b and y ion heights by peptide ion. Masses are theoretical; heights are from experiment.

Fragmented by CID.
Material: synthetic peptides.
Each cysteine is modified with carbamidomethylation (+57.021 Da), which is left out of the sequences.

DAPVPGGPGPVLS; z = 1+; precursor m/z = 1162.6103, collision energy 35
[780.425,100] (y9)|[976.546,27] (y11)|[1057.568,23] (b12)|[569.329,11] (y6)|[944.484,7] (b11)|
[626.351,6] (y7)|[1047.583,2] (y12)|[748.362,1] (b9)

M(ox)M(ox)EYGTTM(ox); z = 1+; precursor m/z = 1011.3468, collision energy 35
[587.184,100] (b4)|[846.301,95] (b7)|[745.253,82] (b6)|[588.233,79] (y5)|[644.205,40] (b5)|
[717.276,38] (y6)|[424.121,30] (b3)|[425.170,10] (y4)|[295.078,8] (b2)|[864.311,6] (y7)|
[368.149,4] (y3)

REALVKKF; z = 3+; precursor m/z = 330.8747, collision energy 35
[422.276,100] (y3)|[357.188,19] (b3)|[413.269,15] (b7^2)|[470.272,15] (b4)|[353.237,8] (y6^2)|
[521.345,8] (y4)|[286.151,7] (b2)|[261.176,6] (y4^2)|[294.181,6] (y2)|[569.341,4] (b5)|
[697.436,4] (b6)|[166.086,3] (y1)|[317.718,2] (y5^2)

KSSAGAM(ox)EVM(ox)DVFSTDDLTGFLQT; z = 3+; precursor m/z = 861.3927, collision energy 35
[1111.485,100] (b21^2)|[1009.484,69] (y9)|[1168.027,65] (b22^2)|[1232.056,63] (b23^2)|[779.430,59] (y7)|
[693.307,49] (b13^2)|[619.773,41] (b12^2)|[1037.951,31] (b20^2)|[787.347,26] (b15^2)|[844.861,25] (b16^2)|
[1197.563,22] (y11)|[736.823,21] (b14^2)|[958.916,21] (b18^2)|[778.340,18] (b8)|[1110.531,18] (y10)|
[666.346,15] (y6)|[1344.632,15] (y12)|[649.297,12] (b7)|[877.408,12] (b9)|[894.457,12] (y8)|
[902.374,12] (b17^2)|[570.239,10] (b11^2)|[512.726,7] (b10^2)|[1024.444,7] (b10)|[1238.539,7] (b12)|
[565.298,6] (y5)|[361.208,4] (y3)|[502.262,4] (b6)|[389.674,3] (b8^2)|[431.225,3] (b5)|
[439.208,3] (b9^2)|[508.277,3] (y4)|[1139.471,3] (b11)|[1385.608,3] (b13)|[248.124,1] (y2)|
[374.203,1] (b4)|[1443.700,1] (y13)|[1558.727,1] (y14)

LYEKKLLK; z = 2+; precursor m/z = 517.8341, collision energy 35
[758.513,100] (y6)|[461.292,68] (y7^2)|[888.555,64] (b7)|[629.471,38] (y5)|[277.155,34] (b2)|
[501.376,28] (y4)|[775.471,24] (b6)|[260.197,13] (y2)|[406.197,13] (b3)|[373.281,11] (y3)|
[662.387,11] (b5)|[921.577,10] (y7)|[379.760,8] (y6^2)|[444.781,8] (b7^2)|[534.292,6] (b4)|
[388.239,3] (b6^2)|[147.113,2] (y1)|[315.239,1] (y5^2)

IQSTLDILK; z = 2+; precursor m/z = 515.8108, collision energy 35
[789.472,100] (y7)|[242.150,28] (b2)|[459.269,7] (y8^2)|[702.440,6] (y6)|[329.182,3] (b3)|
[373.281,3] (y3)|[771.425,3] (b7)|[917.530,3] (y8)|[488.308,2] (y4)|[601.392,2] (y5)|
[658.341,1] (b6)|[884.509,1] (b8)

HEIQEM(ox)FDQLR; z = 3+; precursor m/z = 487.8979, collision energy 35
[392.668,100] (b6^2)|[678.357,73] (y5)|[531.289,44] (y4)|[413.200,29] (y6^2)|[508.251,29] (b4)|
[784.329,25] (b6)|[477.721,19] (y7^2)|[637.294,19] (b5)|[339.682,16] (y5^2)|[416.262,13] (y3)|
[644.287,13] (b10^2)|[380.193,12] (b3)|[288.203,10] (y2)|[587.745,9] (b9^2)|[825.392,7] (y6)|
[175.119,6] (y1)|[523.716,5] (b8^2)|[267.109,4] (b2)|[319.151,4] (b5^2)|[254.629,3] (b4^2)|
[266.148,2] (y4^2)|[541.750,2] (y8^2)|[598.292,2] (y9^2)|[208.634,1] (y3^2)|[662.814,1] (y10^2)|
[931.398,1] (b7)|[954.435,1] (y7)

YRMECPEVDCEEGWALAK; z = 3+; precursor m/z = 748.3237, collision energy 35
[1013.411,100] (b16^2)|[1048.929,80] (b17^2)|[740.285,74] (b5)|[533.228,71] (b8^2)|[799.800,70] (b12^2)|
[921.350,67] (b14^2)|[645.372,58] (y6)|[1178.515,58] (y10)|[735.278,55] (b11^2)|[956.869,52] (b15^2)|
[774.414,41] (y7)|[670.757,33] (b10^2)|[966.381,32] (b7)|[402.271,30] (y4)|[590.742,30] (b9^2)|
[639.295,30] (y11^2)|[903.457,30] (y8)|[1065.449,29] (b8)|[589.761,26] (y10^2)|[1063.488,26] (y9)|
[483.694,24] (b7^2)|[580.255,23] (b4)|[828.310,23] (b13^2)|[532.247,21] (y9^2)|[1180.476,20] (b9)|
[588.350,18] (y5)|[703.816,18] (y12^2)|[832.358,18] (y14^2)|[331.234,14] (y3)|[1040.450,12] (y17^2)|
[419.173,11] (b6^2)|[962.400,11] (y16^2)|[1277.583,11] (y11)|[896.879,9] (y15^2)|[837.338,8] (b6)|
[218.150,6] (y2)|[387.711,5] (y7^2)|[451.212,5] (b3)|[452.232,5] (y8^2)|[226.110,3] (b3^2)|
[290.631,3] (b4^2)|[294.679,3] (y5^2)|[320.172,3] (b2)|[323.190,2] (y6^2)|[370.646,2] (b5^2)|
[1340.507,2] (b10)|[1406.626,2] (y12)

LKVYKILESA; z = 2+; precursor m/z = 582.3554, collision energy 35
[922.524,100] (y8)|[823.456,49] (y7)|[504.318,30] (b4)|[525.813,30] (y9^2)|[858.581,24] (b7)|
[242.186,23] (b2)|[987.624,16] (b8)|[341.255,15] (b3)|[537.832,14] (b9^2)|[745.497,13] (b6)|
[494.315,12] (b8^2)|[660.393,12] (y6)|[419.214,8] (y4)|[532.298,6] (y5)|[632.413,6] (b5)|
[306.130,4] (y3)|[177.087,2] (y2)|[412.232,1] (y7^2)

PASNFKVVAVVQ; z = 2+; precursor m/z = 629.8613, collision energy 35
[1013.578,100] (b10)|[1112.646,70] (b11)|[507.293,65] (b10^2)|[556.827,48] (b11^2)|[246.145,32] (y2)|
[843.472,31] (b8)|[914.509,18] (b9)|[517.241,16] (b5)|[614.387,16] (y6)|[744.404,16] (b7)|
[416.250,13] (y4)|[515.319,11] (y5)|[581.335,8] (y11^2)|[742.482,8] (y7)|[1090.625,8] (y10)|
[645.336,5] (b6)|[345.213,4] (y3)|[370.172,4] (b4)|[457.758,4] (b9^2)|[502.300,4] (y9^2)|
[889.551,3] (y8)|[256.129,2] (b3)|[422.240,2] (b8^2)|[445.279,2] (y8^2)|[1003.594,2] (y9)|
[1161.663,2] (y11)

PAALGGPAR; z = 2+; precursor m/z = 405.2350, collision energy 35
[457.252,100] (y5)|[641.373,67] (y7)|[240.134,39] (b3)|[353.218,37] (b4)|[570.336,35] (y6)|
[169.097,28] (b2)|[400.230,20] (y4)|[712.410,15] (y8)|[343.209,5] (y3)|[467.261,4] (b6)|
[175.119,2] (y1)|[635.351,2] (b8)|[356.709,1] (y8^2)|[410.240,1] (b5)

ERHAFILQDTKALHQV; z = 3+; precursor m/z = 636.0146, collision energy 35
[830.950,100] (b14^2)|[754.399,55] (b6)|[762.420,38] (b13^2)|[555.788,32] (b9^2)|[867.484,30] (b7)|
[377.703,28] (b6^2)|[434.245,26] (b7^2)|[398.737,25] (y7^2)|[911.495,25] (y8)|[641.315,23] (b5)|
[1110.569,23] (b9)|[498.275,21] (b8^2)|[567.325,21] (y5)|[576.822,21] (y10^2)|[383.204,17] (y3)|
[705.878,17] (b12^2)|[796.468,17] (y7)|[810.946,17] (y14^2)|[606.312,15] (b10^2)|[670.359,15] (b11^2)|
[494.247,13] (b4)|[695.420,11] (y6)|[894.979,11] (b15^2)|[1039.553,11] (y9)|[246.145,9] (y2)|
[321.161,9] (b5^2)|[995.542,9] (b8)|[496.288,8] (y4)|[520.280,8] (y9^2)|[348.214,6] (y6^2)|
[456.251,6] (y8^2)|[706.898,6] (y12^2)|[286.151,4] (b2)|[423.210,4] (b3)|[742.417,4] (y13^2)|
[1152.637,4] (y10)